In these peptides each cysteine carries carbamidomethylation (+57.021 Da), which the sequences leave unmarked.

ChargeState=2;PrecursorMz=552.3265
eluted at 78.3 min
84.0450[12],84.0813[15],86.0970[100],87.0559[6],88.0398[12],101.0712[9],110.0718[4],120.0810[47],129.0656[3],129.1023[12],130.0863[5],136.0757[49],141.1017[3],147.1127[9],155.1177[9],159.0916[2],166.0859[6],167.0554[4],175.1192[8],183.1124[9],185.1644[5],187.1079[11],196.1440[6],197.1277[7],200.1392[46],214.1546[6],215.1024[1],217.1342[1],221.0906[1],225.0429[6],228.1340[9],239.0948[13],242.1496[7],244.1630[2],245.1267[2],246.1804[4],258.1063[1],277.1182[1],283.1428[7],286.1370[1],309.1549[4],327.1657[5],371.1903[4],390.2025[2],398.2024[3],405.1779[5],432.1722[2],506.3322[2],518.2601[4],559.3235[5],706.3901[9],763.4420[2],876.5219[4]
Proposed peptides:
1) NLLQEFLVK - 0.98
Chemical formula: C52H86N12O14; Mass error: -0.2 ppm; Bonds covered: 5 of 8; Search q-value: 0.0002; Neutral mass: 1102.638 Da; Residues the ladder does not order: N1-L2, Q4-E5, F6-L7
Peak identities:
mz,ion
84.05,imm(E-H2O)
84.08,imm(K-NH3)
86.10,imm(L/I)
87.06,a1
101.07,imm(Q)
120.08,imm(F)
129.10,y1-H2O
130.09,y1-NH3
147.11,y1
200.14,a2
214.15,int LQ-CO
228.13,b2
242.15,int LQ
246.18,y2
258.11,int QE
277.12,int EF
371.19,int LQE
390.20,int EFL
405.18,int QEF
506.33,y4
518.26,int LQEF
763.44,y6
876.52,y7

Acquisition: The sample was sourced from Arabidopsis thaliana. Sample conditions: strain: Col-0; material: roots; treatment: naphthyl acetic acid; dose: 5 µM; time: 3 days after treatment (17 days growth); medium: 0.3x Murashige and Skoog, 1% sucrose, liquid; extract: anti-GFP co-immunoprecipitation of crosslinked microsomes. The digest was prepared with trypsin. These spectra were measured on Q Exactive.